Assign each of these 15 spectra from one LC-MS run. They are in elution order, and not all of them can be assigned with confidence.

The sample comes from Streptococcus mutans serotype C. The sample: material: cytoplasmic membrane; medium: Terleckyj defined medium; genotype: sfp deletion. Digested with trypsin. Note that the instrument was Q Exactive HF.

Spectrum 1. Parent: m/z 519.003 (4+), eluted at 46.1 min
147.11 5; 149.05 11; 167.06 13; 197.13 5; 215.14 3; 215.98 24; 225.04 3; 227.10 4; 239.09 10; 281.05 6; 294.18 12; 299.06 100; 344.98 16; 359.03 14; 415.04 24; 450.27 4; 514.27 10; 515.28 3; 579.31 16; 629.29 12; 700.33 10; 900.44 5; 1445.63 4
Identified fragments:
ion	m/z
y1	147.11
y2	294.18
y4	514.27
y5	629.29
y6	700.33
b4-H2O	450.27
b5-H2O	579.31
a2	215.14
Best hit: EIKPEMDSDKTVAN[+0.9840]GYFK
Confidence: 90%

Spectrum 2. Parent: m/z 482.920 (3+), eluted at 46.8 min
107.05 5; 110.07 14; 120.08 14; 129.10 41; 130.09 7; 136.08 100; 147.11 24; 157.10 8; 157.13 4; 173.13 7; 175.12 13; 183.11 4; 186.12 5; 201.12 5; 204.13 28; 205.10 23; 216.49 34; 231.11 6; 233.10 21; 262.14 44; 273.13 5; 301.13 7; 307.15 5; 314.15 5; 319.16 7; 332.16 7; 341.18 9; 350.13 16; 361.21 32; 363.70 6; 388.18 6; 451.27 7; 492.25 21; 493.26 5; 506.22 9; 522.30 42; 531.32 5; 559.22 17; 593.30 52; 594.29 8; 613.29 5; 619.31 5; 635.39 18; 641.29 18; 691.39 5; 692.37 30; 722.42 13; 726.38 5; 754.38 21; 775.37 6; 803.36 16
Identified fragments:
ion	m/z
y1	147.11
y2	262.14
y3	361.21
y4	492.25
y5	593.30
y6	692.37
b5	641.29
b6	754.38
y1-H2O	129.10
y1-NH3	130.09
a5	613.29
a6	726.38
internal VT-CO	173.13
internal VT-H2O	183.11
internal VT	201.12
internal TM-CO	205.10
internal TM	233.10
internal VTM-H2O	314.15
internal VTM	332.16
internal EGY	350.13
imm. Y	136.08
Best hit: YKEGYIVTMVDK selected as M+1
Confidence: 99%

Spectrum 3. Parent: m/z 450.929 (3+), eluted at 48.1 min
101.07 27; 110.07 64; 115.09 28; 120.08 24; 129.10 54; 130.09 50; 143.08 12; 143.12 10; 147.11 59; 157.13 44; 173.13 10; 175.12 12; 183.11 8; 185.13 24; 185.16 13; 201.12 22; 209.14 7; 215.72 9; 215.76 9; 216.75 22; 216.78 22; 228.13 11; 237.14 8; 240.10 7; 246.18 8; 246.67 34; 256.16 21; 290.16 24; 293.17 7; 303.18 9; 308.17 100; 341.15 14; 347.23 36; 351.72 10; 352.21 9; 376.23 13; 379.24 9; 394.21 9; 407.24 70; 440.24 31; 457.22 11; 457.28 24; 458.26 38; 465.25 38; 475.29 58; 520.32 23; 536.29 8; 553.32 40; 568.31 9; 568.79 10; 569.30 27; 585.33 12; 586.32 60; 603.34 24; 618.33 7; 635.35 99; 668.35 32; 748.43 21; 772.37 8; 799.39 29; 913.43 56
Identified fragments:
ion	m/z
y1	147.11
y2	246.18
y3	347.23
y4	475.29
y5	603.34
b3	308.17
b4	407.24
b5	520.32
b6	635.35
b7	748.43
y1-H2O	129.10
y1-NH3	130.09
y4-H2O	457.28
y4-NH3	458.26
y5-H2O	585.33
y5-NH3	586.32
y5-H2O^2+	293.17
b3-H2O	290.16
a2	143.12
a4	379.24
internal TV-CO	173.13
internal TV-H2O	183.11
internal TV	201.12
internal HV-CO	209.14
internal HV	237.14
internal HVID	465.25
imm. Q	101.07
imm. H	110.07
Best hit: GIHVIDLQQTVK
Confidence: 99%

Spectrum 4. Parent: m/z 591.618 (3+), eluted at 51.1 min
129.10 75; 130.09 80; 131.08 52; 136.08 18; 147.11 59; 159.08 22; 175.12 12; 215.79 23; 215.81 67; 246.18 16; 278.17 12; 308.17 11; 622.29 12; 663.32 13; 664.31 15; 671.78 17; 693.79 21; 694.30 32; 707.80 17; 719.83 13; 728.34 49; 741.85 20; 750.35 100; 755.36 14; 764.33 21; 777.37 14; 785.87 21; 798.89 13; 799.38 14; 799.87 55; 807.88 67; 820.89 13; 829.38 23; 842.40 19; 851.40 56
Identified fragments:
ion	m/z
y1	147.11
y2	246.18
y13^2+	807.88
y14^2+	851.40
b2	159.08
b12^2+	707.80
b13^2+	764.33
y1-H2O	129.10
y1-NH3	130.09
y13-H2O^2+	798.89
y13-NH3^2+	799.38
y14-H2O^2+	842.40
a2	131.08
imm. Y	136.08
Best hit: ASDSTTYKPVYYIVK plus a calcium ion in place of two protons (+37.947 Da), site not determined
Confidence: 40%

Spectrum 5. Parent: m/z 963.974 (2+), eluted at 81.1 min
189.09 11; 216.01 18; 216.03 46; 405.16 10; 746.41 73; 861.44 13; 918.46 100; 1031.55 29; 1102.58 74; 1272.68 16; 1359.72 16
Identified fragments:
ion	m/z
y7	746.41
y8	861.44
y9	918.46
y10	1031.55
y11	1102.58
y13	1272.68
y14	1359.72
b2	189.09
b4	405.16
Best hit: STDTYSGIAIGN[+0.9840]SGSNLLR
Confidence: 95%

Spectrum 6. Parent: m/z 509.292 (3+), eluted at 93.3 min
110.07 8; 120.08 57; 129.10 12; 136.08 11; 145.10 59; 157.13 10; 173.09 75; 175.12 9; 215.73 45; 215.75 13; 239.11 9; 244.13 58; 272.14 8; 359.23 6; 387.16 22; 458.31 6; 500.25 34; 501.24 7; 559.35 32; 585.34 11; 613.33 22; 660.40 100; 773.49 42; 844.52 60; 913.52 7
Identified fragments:
ion	m/z
y8	913.52
b2	272.14
b3	387.16
b4	500.25
b5	613.33
y1-H2O	129.10
a5	585.34
Best hit: RN[+0.9840]DLIPNLLETVK
Confidence: 55%

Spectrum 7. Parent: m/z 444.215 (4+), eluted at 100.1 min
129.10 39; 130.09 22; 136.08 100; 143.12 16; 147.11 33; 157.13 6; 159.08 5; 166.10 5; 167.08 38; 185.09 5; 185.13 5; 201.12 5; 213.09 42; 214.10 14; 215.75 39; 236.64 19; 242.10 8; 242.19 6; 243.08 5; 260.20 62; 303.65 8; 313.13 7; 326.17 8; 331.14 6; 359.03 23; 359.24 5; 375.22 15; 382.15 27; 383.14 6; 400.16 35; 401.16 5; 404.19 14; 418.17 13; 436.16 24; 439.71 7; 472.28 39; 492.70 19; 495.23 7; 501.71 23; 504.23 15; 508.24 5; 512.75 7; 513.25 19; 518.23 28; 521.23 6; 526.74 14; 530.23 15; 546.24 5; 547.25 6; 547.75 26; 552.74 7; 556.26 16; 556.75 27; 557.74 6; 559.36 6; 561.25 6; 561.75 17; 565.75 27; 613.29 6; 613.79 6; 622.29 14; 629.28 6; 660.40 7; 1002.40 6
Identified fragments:
ion	m/z
y1	147.11
y2	260.20
y3	375.22
y4	472.28
y4^2+	236.64
y9^2+	530.23
y10^2+	565.75
y11^2+	622.29
b3	331.14
b4	418.17
y1-H2O	129.10
y1-NH3	130.09
y2-H2O	242.19
y9-H2O^2+	521.23
y10-H2O^2+	556.75
y11-H2O^2+	613.29
y11-NH3^2+	613.79
b2-H2O	242.10
b2-NH3	243.08
b3-H2O	313.13
b4-H2O	400.16
b5-H2O	513.25
prec-H2O^4+	439.71
internal LA-CO	157.13
internal AS	159.08
internal PD-CO	185.09
internal LA	185.13
internal SI	201.12
internal PD	213.09
internal PDL	326.17
imm. Y	136.08
Best hit: QMASILAVAESYPDLK plus a calcium ion in place of two protons (+37.947 Da), site not determined
Confidence: 90%

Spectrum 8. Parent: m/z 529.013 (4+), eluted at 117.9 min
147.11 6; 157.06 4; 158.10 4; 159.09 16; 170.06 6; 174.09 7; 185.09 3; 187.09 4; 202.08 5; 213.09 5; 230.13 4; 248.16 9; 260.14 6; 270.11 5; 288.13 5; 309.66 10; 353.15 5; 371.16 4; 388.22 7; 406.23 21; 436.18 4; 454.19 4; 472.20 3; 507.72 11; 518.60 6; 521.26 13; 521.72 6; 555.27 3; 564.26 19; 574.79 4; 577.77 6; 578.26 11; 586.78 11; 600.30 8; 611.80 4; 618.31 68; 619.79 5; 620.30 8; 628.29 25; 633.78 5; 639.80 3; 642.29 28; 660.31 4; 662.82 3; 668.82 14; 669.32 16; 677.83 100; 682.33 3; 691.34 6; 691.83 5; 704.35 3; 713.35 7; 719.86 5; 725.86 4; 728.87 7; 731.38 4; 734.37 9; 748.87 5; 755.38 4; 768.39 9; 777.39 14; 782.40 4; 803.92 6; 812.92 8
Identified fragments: none
Best hit: unidentified

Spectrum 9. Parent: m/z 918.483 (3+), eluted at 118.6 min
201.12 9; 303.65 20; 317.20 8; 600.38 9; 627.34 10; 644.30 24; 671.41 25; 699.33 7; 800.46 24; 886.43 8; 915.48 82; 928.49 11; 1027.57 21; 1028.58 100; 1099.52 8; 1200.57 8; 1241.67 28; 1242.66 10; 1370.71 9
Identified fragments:
ion	m/z
y3	317.20
y6	600.38
y7	671.41
y8	800.46
y9	915.48
y10	1028.58
y12	1241.67
y13	1370.71
y24^2+	1242.66
b6	627.34
b9	928.49
b10	1027.57
Best hit: VVAQQTPGFVGADLENVLN[+0.9840]EAALVAAR
Confidence: 90%

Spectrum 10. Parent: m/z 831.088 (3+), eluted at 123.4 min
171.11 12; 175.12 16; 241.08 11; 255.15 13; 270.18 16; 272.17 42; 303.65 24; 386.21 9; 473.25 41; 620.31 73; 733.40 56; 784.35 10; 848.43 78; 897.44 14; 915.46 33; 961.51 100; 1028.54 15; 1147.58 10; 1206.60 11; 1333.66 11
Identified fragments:
ion	m/z
y1	175.12
y2	272.17
y3	386.21
y4	473.25
y5	620.31
y6	733.40
y7	848.43
y8	961.51
y12	1333.66
b2	171.11
b3	270.18
b9	915.46
b10	1028.54
y2-NH3	255.15
b8-H2O	784.35
b9-H2O	897.44
Best hit: VAVMQEGSLIEEGSVLDIFSNPR selected as M+1
Confidence: 99%

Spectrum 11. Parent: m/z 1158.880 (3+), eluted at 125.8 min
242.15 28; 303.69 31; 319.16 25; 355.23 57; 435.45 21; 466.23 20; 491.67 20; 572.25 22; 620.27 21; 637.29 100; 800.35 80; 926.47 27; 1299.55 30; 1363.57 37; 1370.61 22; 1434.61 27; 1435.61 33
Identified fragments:
ion	m/z
y3	319.16
y4	466.23
y6	637.29
y7	800.35
y12	1363.57
y13	1434.61
b3	355.23
b8	926.47
y6-NH3	620.27
y13-CH4SO	1370.61
internal LQ	242.15
y13 M+1	1435.61
Best hit: ILQLDDLDITNLEQSNDVASSM[+15.9949]ELYGNFGDK selected as M+1
Confidence: 75%
Other candidates: ILQLDDLDITN[+0.9840]LEQSNDVASSM[+15.9949]ELYGNFGDK 5%; ILQLDDLDITNLEQSN[+0.9840]DVASSM[+15.9949]ELYGNFGDK 5%

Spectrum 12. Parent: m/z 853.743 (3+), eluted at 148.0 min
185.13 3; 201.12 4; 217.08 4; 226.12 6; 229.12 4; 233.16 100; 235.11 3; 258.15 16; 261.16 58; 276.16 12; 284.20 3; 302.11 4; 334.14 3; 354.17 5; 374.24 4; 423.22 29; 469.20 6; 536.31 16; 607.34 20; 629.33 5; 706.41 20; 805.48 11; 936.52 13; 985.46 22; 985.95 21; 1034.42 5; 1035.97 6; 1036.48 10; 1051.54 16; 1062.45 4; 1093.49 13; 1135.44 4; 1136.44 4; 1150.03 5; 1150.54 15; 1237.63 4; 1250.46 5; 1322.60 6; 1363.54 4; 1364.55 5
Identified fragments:
ion	m/z
y2	276.16
y3	423.22
y4	536.31
y5	607.34
y6	706.41
y7	805.48
y8	936.52
y9	1051.54
y10	1237.63
y17^2+	985.46
y18^2+	1035.97
y19^2+	1093.49
y20^2+	1150.03
b2	261.16
b3	374.24
b12	1322.60
y2-H2O	258.15
a2	233.16
internal AL	185.13
internal LD-CO	201.12
internal DT	217.08
internal PQ	226.12
internal LD	229.12
internal VAL	284.20
internal WD	302.11
internal PQQ	354.17
Best hit: FLLDTPQQDGGQWDMVVALFEK + a sodium ion in place of a proton (+21.982 Da) (site open)
Confidence: 90%

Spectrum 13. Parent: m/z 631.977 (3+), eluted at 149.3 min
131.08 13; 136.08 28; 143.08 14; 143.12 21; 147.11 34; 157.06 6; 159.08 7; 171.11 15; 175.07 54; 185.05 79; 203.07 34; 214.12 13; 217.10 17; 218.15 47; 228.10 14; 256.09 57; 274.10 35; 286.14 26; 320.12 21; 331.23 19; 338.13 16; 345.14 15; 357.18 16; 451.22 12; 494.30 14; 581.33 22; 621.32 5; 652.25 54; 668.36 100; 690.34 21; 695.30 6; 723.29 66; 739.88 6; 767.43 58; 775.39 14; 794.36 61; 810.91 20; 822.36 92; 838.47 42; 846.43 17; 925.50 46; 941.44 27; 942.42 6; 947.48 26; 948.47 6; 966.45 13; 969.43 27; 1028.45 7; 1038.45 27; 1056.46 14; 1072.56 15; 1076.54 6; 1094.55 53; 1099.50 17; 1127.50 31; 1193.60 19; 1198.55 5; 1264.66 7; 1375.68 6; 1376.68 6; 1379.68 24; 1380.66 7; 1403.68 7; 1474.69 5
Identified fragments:
ion	m/z
y1	147.11
y2	218.15
y3	331.23
y4	494.30
y5	581.33
y6	668.36
y7	767.43
y8	838.47
y9	925.50
y10	1072.56
y13	1379.68
y13^2+	690.34
y14^2+	739.88
y15^2+	775.39
y16^2+	810.91
y17^2+	846.43
b2	203.07
b3	274.10
b4	345.14
b7	652.25
b8	723.29
b9	822.36
b10	969.43
b11	1056.46
b12	1127.50
b2-H2O	185.05
b3-H2O	256.09
b11-H2O	1038.45
a2	175.07
a8	695.30
a9	794.36
a10	941.44
a12	1099.50
internal SA-CO	131.08
internal AA	143.08
internal AV-CO	143.12
internal SA	159.08
internal AV	171.11
internal AAA	214.12
internal SSY-H2O	320.12
internal SSY	338.13
internal SSYL	451.22
imm. Y	136.08
Best hit: DSAAAVDAVFSAVSSYLAK, carrying a sodium ion in place of a proton (+21.982 Da) at an undetermined site
Confidence: 90%

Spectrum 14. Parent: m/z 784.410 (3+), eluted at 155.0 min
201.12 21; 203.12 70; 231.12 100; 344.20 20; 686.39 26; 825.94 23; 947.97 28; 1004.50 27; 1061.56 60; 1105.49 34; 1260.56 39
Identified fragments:
ion	m/z
y7	686.39
y17^2+	825.94
y19^2+	947.97
y20^2+	1004.50
b2	231.12
b3	344.20
a2	203.12
internal IS	201.12
Best hit: MVIIEDLISTGGSVLDAVAAAQR with a sodium ion in place of a proton (+21.982 Da); the site is not settled
Confidence: 40%

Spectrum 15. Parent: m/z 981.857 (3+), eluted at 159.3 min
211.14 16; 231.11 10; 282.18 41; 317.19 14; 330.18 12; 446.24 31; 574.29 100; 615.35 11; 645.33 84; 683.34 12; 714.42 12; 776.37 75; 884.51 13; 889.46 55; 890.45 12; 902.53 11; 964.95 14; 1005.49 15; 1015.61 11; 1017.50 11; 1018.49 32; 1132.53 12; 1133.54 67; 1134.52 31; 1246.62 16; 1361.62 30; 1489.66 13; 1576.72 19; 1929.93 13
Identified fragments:
ion	m/z
y3	317.19
y4	446.24
y6	574.29
y7	645.33
y8	776.37
y9	889.46
y10	1018.49
y11	1133.54
y12	1246.62
y13	1361.62
y16	1576.72
b9	902.53
b10	1015.61
b2-H2O	231.11
b3-H2O	330.18
b6-H2O	615.35
b7-H2O	714.42
b9-H2O	884.51
internal LP	211.14
internal PIA	282.18
Best hit: FTVLTAVGLLPIAASGADLDQ[+0.9840]LMAGAEAAR
Confidence: 90%